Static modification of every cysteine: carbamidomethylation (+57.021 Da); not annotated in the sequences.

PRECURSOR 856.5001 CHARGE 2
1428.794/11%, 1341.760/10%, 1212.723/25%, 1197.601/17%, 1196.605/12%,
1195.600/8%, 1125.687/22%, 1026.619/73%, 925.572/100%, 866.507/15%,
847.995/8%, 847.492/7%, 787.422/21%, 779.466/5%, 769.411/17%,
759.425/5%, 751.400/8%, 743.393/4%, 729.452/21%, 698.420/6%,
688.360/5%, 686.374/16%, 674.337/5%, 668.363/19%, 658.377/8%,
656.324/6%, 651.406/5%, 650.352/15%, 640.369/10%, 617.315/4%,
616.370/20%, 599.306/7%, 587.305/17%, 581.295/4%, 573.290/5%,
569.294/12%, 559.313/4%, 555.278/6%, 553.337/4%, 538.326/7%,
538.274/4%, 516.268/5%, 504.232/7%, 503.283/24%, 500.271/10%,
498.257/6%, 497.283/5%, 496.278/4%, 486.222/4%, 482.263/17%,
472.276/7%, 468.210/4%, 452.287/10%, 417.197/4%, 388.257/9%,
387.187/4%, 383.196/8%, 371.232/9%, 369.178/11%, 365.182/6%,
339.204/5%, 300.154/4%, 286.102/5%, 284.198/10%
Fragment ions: 388.257 -> y3; 503.283 -> y4; 616.370 -> y5; 729.452 -> y6; 925.572 -> y8; 1026.619 -> y9; 1125.687 -> y10; 1212.723 -> y11; 1341.760 -> y12; 1428.794 -> y13; 284.198 -> b3; 371.232 -> b4; 500.271 -> b5; 587.305 -> b6; 686.374 -> b7; 787.422 -> b8; 482.263 -> b5-H2O; 569.294 -> b6-H2O; 668.363 -> b7-H2O; 769.411 -> b8-H2O; 472.276 -> a5; 559.313 -> a6; 658.377 -> a7; 759.425 -> a8; 847.492 -> prec-H2O^2+; 847.995 -> prec-NH3^2+; 417.197 -> internal-LSES; 538.326 -> internal-PVLLD; 651.406 -> internal-PVLLDL
Hits:
- GLLSESVTPVLLDLQK, favoured
- GLLSESVTPVLLDIQK, outside chance
I/L variants: identical fragment masses.

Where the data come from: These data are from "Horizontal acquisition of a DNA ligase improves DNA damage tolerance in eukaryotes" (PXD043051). Derived from Adineta vaga. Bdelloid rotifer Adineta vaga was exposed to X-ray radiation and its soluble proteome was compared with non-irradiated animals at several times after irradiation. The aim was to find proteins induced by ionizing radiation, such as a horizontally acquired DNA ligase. Conditions of this sample: material: whole animal soluble protein extract. Peptides were generated by digestion with trypsin. What were the spectra measured on? timsTOF Pro.